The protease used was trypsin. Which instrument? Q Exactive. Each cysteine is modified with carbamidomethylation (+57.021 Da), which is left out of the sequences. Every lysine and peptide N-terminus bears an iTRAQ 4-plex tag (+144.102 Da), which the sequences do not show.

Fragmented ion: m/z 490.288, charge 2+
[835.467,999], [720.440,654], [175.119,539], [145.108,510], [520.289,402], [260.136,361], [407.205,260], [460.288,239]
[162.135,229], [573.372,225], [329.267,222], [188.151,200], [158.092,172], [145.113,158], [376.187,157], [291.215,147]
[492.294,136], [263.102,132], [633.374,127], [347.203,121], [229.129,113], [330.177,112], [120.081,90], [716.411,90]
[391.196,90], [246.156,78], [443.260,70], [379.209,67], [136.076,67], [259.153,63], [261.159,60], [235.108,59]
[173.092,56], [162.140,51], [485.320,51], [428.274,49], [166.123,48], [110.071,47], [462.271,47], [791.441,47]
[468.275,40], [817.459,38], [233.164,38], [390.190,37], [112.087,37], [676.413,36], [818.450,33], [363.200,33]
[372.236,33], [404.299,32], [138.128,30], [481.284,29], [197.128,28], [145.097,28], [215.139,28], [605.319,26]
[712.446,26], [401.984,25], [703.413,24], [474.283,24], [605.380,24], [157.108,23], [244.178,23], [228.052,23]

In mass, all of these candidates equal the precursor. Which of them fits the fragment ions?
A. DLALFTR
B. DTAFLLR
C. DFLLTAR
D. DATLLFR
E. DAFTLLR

DFLLTAR (C). b and y ions matched: 3 for A, 3 for B, 10 for C, 3 for D and 3 for E.

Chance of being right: 99%
Peak annotations: 112.087 (imm R-NH3), 120.081 (imm F), 145.097 (int TA-CO), 145.108 (tag ion), 157.108 (y1-H2O), 158.092 (y1-NH3), 173.092 (int TA), 175.119 (y1), 197.128 (int LT-H2O), 215.139 (int LT), 229.129 (y2-NH3), 233.164 (int FL-CO), 246.156 (y2), 260.136 (b1), 261.159 (int FL), 330.177 (y3-NH3), 347.203 (y3), 379.209 (a2), 407.205 (b2), 443.260 (y4-NH3), 460.288 (y4), 481.284 (p-H2O 2+), 492.294 (a3), 520.289 (b3), 573.372 (y5), 605.380 (a4), 633.374 (b4), 703.413 (y6-NH3), 716.411 (b5-H2O), 720.440 (y6)